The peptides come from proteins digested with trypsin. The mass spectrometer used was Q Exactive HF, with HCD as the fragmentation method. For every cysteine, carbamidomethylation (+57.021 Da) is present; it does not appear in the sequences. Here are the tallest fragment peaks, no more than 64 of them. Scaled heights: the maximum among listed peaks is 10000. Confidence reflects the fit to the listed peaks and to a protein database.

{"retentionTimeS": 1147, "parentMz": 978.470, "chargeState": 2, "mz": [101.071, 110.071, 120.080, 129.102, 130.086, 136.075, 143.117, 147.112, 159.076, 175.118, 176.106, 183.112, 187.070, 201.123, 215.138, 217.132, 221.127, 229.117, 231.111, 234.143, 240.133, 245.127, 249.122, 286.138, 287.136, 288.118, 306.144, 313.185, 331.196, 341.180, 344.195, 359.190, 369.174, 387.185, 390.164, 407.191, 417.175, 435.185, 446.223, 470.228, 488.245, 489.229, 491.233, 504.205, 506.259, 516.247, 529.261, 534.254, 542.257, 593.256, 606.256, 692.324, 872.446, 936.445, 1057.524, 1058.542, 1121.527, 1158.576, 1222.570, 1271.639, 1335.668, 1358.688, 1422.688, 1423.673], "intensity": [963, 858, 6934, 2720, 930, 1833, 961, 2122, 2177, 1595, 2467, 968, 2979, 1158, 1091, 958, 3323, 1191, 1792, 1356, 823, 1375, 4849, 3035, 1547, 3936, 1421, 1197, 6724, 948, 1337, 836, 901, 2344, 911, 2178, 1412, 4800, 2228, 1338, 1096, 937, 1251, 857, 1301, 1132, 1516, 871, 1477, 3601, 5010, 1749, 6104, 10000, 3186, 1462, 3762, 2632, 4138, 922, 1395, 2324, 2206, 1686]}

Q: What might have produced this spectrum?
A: FTGEVSLTGQPFVM[+15.9949]DPSK [0.99]

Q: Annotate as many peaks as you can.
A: 101.071 = Q immonium; 120.080 = F immonium; 129.102 = y1-H2O; 130.086 = y1-NH3; 147.112 = y1; 159.076 = internal-TG; 183.112 = internal-SL-H2O; 187.070 = internal-GE; 201.123 = internal-SL; 215.138 = internal-LT; 217.132 = internal-PF-CO; 221.127 = a2; 229.117 = internal-EV; 231.111 = b2-H2O; 234.143 = y2; 245.127 = internal-PF; 249.122 = b2; 286.138 = internal-GEV; 287.136 = internal-TGQ; 288.118 = internal-TGE; 306.144 = b3; 313.185 = y3-H2O; 331.196 = y3; 344.195 = internal-PFV; 359.190 = internal-SLTG; 387.185 = internal-TGEV; 407.191 = a4; 417.175 = b4-H2O; 435.185 = b4; 446.223 = y4; 491.233 = internal-PFVM[+15.9949]; 506.259 = a5; 516.247 = b5-H2O; 529.261 = y5-CH4SO; 534.254 = b5; 593.256 = y5; 606.256 = internal-PFVM[+15.9949]D; 692.324 = y6; 872.446 = y8-CH4SO; 936.445 = y8; 1057.524 = y10-CH4SO; 1121.527 = y10; 1158.576 = y11-CH4SO; 1222.570 = y11; 1358.688 = y13-CH4SO; 1422.688 = y13

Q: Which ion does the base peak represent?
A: For m/z 936.445, the assignment is y8: the last 8 residues (PFVMDPSK), charge 1+.

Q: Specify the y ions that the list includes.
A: y1, y2, y3, y4, y5, y6, y8, y10, y11 and y13.